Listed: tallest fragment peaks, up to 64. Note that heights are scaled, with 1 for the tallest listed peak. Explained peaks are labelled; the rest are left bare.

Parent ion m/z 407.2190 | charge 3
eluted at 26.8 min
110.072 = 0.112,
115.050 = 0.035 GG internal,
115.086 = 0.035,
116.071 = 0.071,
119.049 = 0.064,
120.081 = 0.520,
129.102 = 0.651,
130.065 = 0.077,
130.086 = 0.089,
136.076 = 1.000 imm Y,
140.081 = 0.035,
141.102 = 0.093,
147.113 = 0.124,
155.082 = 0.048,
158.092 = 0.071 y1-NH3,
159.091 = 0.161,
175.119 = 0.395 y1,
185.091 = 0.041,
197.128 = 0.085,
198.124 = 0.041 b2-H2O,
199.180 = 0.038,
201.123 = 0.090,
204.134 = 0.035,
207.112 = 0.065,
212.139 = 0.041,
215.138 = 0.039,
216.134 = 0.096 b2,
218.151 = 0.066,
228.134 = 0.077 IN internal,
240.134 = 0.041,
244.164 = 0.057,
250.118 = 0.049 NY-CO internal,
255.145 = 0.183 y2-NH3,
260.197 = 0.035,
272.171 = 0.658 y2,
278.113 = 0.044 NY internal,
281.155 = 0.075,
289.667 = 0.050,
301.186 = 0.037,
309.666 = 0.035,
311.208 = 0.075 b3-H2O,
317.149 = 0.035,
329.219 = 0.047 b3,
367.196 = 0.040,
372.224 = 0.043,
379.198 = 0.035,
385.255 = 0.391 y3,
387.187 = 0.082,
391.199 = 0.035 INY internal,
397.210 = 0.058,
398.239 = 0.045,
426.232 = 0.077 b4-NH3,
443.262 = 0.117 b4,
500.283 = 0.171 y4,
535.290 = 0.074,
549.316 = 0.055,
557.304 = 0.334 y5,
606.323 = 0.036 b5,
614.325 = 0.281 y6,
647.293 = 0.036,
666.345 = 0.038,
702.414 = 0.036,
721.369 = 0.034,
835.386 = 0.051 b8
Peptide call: SKINYGGDIPR
Conf.: 98%
Molecular formula: C53H86N16O17; Calculated monoisotopic mass: 1218.6357 Da; Intensity explained: 55%; Bond coverage: 9 of 10; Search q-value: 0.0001; From protein: SEC14-like protein 2 (SEC14L2, O76054); Organism: Homo sapiens; Measured neutral mass: 1218.635 Da

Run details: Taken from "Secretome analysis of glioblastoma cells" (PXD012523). The material is from Homo sapiens. Conditions of this sample: strain: LN308 glioblastoma cell line; material: conditioned medium (secretome); medium: serum-free DMEM; extract: ethanol-precipitated proteins, tryptic digest. Proteins were digested with trypsin. Fragment spectra were generated by HCD and measured on Q Exactive.